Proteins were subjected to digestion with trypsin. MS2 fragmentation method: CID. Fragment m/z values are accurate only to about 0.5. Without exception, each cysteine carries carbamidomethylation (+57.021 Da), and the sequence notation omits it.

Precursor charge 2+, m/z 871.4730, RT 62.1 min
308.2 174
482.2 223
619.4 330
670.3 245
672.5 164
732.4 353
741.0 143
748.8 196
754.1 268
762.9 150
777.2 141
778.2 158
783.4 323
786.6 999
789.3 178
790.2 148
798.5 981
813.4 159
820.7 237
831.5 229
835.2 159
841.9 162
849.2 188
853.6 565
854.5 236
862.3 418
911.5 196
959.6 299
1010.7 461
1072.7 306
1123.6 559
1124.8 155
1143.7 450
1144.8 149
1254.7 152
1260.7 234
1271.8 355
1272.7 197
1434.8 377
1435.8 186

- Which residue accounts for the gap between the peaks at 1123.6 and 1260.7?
  The spacing of 137.1 matches histidine (H), whose residue mass is 137.1.

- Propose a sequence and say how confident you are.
  1. GLHYQALQVLHTYAK: 99%

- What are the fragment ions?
  308.2: b3 | 482.2: y4 | 619.4: y5 | 670.3: b6 | 732.4: y6 | 762.9: b13(2+) | 783.4: b7 | 786.6: y13(2+) | 798.5: b14(2+) | 831.5: y7 | 862.3: prec-H2O(2+) | 911.5: b8 | 959.6: y8 | 1010.7: b9 | 1072.7: y9 | 1123.6: b10 | 1124.8: b10 iso1 | 1143.7: y10 | 1144.8: y10 iso1 | 1254.7: y11-NH3 | 1260.7: b11 | 1271.8: y11 | 1272.7: y11 iso1 | 1434.8: y12 | 1435.8: y12 iso1

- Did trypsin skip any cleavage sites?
  None present.

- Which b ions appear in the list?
  b3, b6, b7, b8, b9, b10, b11, b13 and b14.

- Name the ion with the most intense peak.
  m/z 786.6 represents y13(2+), namely the last 13 residues (HYQALQVLHTYAK), charge 2+.